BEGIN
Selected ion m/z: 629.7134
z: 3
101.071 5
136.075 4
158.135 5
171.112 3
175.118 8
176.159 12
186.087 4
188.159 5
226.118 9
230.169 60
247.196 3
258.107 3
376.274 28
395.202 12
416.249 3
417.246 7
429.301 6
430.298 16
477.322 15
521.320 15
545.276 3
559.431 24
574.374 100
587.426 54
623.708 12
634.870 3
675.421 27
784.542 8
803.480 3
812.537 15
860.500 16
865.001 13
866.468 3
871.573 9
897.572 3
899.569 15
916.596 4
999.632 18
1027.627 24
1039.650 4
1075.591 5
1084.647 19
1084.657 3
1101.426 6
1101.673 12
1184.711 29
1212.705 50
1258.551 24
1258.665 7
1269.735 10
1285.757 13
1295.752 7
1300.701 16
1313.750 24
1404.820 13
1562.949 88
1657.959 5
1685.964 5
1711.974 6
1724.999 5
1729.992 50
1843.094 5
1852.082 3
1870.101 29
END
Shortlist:
- [+229.1629]-K[+229.1629]PQSQGQTPTK[+229.1629] [0.99]
Modifications: a TMT 6/10/11-plex tag on the N-terminus, a TMT 6/10/11-plex tag on K1 and a TMT 6/10/11-plex tag on K11; Formula: C74[13C]12H146N19[15N]3O24; Precursor error: -0.5 ppm; Explained intensity: 60%; Protein: Uncharacterized protein (NEMVEDRAFT_v1g178940, A7RK66); Observed mass: 1886.118 Da; Residues the ladder does not order: P2-Q3
Fragment assignments: imm Q = 101.07; int(QG) = 186.09; int(PQ) = 226.12; tag ion = 230.17; y1 = 376.27; y2 = 477.32; a1 = 559.43; y3 = 574.37; b1 = 587.43; prec-H2O+++ = 623.71; y4 = 675.42; a3 = 784.54; y5 = 803.48; b3 = 812.54; y6 = 860.50; a4 = 871.57; b4 = 899.57; a5 = 999.63; b5 = 1027.63; y8 = 1075.59; b6 = 1084.65; a7 = 1184.71; b7 = 1212.71; a8 = 1285.76; b8-H2O = 1295.75; y10 = 1300.70; b8 = 1313.75

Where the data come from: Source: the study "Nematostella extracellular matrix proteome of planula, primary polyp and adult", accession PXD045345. The biological material was derived from Nematostella vectensis. Recorded for this sample: material: decellularized mesoglea (extracellular matrix). Digestion of the proteins employed trypsin. The instrument used was Q Exactive.